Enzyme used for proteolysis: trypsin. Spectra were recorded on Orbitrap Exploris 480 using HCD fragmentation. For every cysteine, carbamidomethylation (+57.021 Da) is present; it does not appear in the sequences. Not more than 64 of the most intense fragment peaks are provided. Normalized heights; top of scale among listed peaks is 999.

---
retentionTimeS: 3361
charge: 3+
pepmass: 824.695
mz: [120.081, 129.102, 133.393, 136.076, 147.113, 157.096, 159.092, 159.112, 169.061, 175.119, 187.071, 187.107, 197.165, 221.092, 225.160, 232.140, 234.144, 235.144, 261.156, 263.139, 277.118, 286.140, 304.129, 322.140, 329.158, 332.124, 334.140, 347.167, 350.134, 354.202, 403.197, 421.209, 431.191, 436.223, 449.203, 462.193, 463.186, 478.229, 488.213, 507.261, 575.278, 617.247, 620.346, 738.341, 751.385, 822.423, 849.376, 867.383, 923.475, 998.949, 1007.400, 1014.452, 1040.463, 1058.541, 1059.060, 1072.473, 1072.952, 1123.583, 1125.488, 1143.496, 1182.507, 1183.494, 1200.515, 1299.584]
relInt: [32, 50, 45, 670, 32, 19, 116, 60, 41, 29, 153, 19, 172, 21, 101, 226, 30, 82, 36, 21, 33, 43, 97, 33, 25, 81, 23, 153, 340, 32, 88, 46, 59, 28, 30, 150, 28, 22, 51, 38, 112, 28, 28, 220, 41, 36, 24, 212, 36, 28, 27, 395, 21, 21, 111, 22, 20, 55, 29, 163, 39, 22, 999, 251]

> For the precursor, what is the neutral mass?
2471.063 Da. Working: subtract the proton mass 1.00728 from the m/z, then multiply by 3.

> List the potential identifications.
AAWM[Oxidation]MDREPNSDETAMLAAMSK (fairly high, 85%); alternatively AAWMM[Oxidation]DREPNSDETAMLAAMSK (very low, 10%)
The doubt is over which residue is modified.

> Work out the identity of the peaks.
{"147.11": "y1", "234.14": "y2", "436.22": "y4", "507.26": "y5", "620.35": "y6", "751.39": "y7", "822.42": "y8", "923.48": "y9", "998.95": "y18^2+", "1072.47": "y19^2+", "329.16": "b3", "1007.40": "b8", "129.10": "y1-H2O", "403.20": "y8-NH3^2+", "575.28": "y11-H2O^2+", "867.38": "y16-NH3^2+", "1040.46": "y19-CH4SO^2+", "1200.52": "b10-H2O", "159.09": "immonium W"}
Likely co-fragmented peptide: EGYVGEFEYIDDGR (2+), giving y1 175.12, b2 187.07, y2 232.14, y3 347.17, b3 350.13, b4 449.20, y4 462.19, y6 738.34, y8 1014.45, y9 1143.50, y11 1299.58